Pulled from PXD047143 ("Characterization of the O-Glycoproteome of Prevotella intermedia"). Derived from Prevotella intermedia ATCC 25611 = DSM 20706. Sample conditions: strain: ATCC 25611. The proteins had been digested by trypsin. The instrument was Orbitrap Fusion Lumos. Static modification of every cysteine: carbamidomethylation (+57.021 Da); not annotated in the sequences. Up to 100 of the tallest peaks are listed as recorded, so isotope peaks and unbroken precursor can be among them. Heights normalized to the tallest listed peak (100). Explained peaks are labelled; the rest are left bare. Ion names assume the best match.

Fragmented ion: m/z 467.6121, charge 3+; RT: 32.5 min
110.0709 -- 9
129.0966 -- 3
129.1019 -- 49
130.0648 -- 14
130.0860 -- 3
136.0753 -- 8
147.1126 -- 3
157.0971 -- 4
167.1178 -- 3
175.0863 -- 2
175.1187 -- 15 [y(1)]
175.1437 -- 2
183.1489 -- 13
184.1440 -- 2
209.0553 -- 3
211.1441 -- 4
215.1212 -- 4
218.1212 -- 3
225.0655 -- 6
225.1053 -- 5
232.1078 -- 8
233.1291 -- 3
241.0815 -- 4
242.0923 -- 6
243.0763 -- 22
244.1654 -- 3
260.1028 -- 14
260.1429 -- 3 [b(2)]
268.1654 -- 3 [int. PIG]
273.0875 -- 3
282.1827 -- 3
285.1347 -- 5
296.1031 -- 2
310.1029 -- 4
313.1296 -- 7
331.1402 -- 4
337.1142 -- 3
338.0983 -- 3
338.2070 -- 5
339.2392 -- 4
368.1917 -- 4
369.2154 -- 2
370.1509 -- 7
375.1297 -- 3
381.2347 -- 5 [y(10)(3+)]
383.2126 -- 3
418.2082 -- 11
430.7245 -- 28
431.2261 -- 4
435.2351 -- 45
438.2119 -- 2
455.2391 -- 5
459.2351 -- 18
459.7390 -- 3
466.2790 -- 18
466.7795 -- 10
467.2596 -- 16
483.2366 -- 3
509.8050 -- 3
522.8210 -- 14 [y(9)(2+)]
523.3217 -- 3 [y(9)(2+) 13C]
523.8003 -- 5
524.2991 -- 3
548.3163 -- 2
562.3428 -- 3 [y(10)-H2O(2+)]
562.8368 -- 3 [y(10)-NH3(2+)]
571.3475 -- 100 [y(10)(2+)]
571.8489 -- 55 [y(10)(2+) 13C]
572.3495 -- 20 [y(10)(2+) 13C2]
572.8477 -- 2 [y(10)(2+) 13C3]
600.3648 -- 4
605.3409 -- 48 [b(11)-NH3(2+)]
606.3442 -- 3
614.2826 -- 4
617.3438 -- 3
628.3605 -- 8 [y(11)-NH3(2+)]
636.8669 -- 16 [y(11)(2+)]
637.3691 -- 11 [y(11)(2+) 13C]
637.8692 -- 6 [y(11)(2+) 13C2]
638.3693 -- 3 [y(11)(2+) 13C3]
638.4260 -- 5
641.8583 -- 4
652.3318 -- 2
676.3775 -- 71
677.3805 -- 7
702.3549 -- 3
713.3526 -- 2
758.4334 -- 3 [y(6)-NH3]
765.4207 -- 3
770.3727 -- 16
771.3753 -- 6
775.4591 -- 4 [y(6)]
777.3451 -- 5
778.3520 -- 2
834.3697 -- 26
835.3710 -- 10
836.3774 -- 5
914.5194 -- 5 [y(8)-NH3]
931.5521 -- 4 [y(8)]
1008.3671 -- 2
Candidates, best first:
  KMPIGVMVTLRR (99%)
PTMs: none
Precursor error: -0.8 ppm
Bond coverage: 6 of 11
Organism: Prevotella intermedia
Order not fixed by the main ion series: G5-V6, M7-R11